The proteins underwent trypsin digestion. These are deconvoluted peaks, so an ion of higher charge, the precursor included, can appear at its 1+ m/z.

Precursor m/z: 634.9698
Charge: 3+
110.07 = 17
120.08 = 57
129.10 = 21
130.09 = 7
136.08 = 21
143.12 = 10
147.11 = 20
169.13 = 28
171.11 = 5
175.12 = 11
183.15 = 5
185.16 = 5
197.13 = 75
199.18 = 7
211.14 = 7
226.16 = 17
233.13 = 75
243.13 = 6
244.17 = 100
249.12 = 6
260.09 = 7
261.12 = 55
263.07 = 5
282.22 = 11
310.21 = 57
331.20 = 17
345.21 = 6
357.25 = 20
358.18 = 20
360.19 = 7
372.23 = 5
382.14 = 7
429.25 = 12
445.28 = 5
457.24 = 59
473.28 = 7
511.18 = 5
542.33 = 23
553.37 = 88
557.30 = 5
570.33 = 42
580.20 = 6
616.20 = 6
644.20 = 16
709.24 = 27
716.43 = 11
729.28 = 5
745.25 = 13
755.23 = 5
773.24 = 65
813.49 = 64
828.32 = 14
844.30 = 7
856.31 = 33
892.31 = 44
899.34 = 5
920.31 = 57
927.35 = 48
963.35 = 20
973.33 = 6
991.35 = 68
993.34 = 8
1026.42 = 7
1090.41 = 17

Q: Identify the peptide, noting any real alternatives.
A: M[Oxidation]DEDHEFAVPYPVIPK
Probability: 99%

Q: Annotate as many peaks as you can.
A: Imm-H = 110.07 | Imm-F = 120.08 | y1-H2O = 129.10 | y1-NH3 = 130.09 | Imm-Y = 136.08 | int. AV-CO = 143.12 | y1 = 147.11 | int. VP-CO = 169.13 | int. AV = 171.11 | int. IP-CO = 183.15 | int. VP = 197.13 | int. IP = 211.14 | y2-H2O = 226.16 | int. PY-CO = 233.13 | y2 = 244.17 | int. PY = 261.12 | b2 = 263.07 | int. PVI = 310.21 | y3 = 357.25 | int. PYP = 358.18 | int. VPY = 360.19 | int. EDH = 382.14 | int. VPYP = 457.24 | int. YPVI = 473.28 | int. EDHE = 511.18 | y5 = 553.37 | int. PYPVI = 570.33 | b5-CH4SO = 580.20 | a5 = 616.20 | b5 = 644.20 | b6-CH4SO = 709.24 | y6 = 716.43 | a6 = 745.25 | b6-H2O = 755.23 | b6 = 773.24 | y7 = 813.49 | b7-CH4SO = 856.31 | a7 = 892.31 | b7 = 920.31 | b8-CH4SO = 927.35 | a8 = 963.35 | b8-H2O = 973.33 | b8 = 991.35 | b9-CH4SO = 1026.42 | b9 = 1090.41